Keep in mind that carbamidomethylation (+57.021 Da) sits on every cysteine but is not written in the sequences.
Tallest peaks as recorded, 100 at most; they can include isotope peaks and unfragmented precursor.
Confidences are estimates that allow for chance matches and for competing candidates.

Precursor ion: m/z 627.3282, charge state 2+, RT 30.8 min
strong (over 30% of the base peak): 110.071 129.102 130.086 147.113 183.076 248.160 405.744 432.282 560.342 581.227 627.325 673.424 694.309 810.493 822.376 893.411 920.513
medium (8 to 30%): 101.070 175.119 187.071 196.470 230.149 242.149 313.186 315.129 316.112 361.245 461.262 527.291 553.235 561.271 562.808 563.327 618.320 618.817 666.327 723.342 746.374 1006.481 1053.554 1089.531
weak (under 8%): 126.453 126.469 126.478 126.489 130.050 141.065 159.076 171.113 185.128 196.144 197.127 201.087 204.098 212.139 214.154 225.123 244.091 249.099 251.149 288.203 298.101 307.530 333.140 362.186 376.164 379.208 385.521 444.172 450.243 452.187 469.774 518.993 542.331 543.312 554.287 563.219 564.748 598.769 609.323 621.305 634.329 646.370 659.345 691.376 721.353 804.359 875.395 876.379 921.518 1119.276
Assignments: 147.113 y(1) +K, 248.160 y(2) +T, 361.245 y(3) +L, 432.282 y(4) +A, 560.342 y(5) +Q, 673.424 y(6) +L, 810.493 y(7) +H, 405.744 y(7)++, 469.774 y(8)++ +Q, 1053.554 y(9) +D, 527.291 y(9)++, 562.808 y(10)++ +A, 130.050 b(1) +(ac)-S, 201.087 b(2) +A, 316.112 b(3) +D, 444.172 b(4) +Q, 581.227 b(5) +H, 694.309 b(6) +L, 822.376 b(7) +Q, 893.411 b(8) +A, 1006.481 b(9) +L, 129.102 y(1)-H2O, 130.086 y(1)-NH3, 230.149 y(2)-H2O, 542.331 y(5)-H2O, 543.312 y(5)-NH3, 461.262 y(8)-NH3++, 554.287 y(10)-NH3++, 183.076 b(2)-H2O, 298.101 b(3)-H2O, 563.219 b(5)-H2O, 804.359 b(7)-H2O, 875.395 b(8)-H2O, 876.379 b(8)-NH3, 1089.531 b(10)-H2O, 553.235 a(5), 618.320 prec-H2O++, 618.817 prec-NH3++, 627.325 prec++, 159.076 internal AD-CO, 185.128 internal AL, 187.071 internal AD, 214.154 internal LQ-CO, 242.149 internal LQ, 244.091 internal DQ, 251.149 internal HL, 313.186 internal LQA, 315.129 internal ADQ, 379.208 internal QHL, 450.243 internal HLQA, 452.187 internal ADQH, 101.070 immonium Q, 110.071 immonium H
Top candidate: (ac)-SADQHLQALTK (prob. 0.99)
Modified residues: acetylation on the N-terminus
Calculated mass: 1252.6412 Da
Precursor mass error: +0.5 ppm
Matched intensity: 84%
Bonds covered: 10 of 10
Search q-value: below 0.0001
Precursor neutral mass: 1252.642 Da

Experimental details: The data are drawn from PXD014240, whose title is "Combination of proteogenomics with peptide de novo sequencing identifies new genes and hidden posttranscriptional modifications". The sample comes from Sordaria macrospora. Recorded for this sample: strain: R19027 (wild type); genotype: wild type; genome: PRJNA391581; material: mycelium; time: 7 days; medium: BMM liquid medium; method: trypsin digestion, pH 8. Protein digestion was performed with trypsin.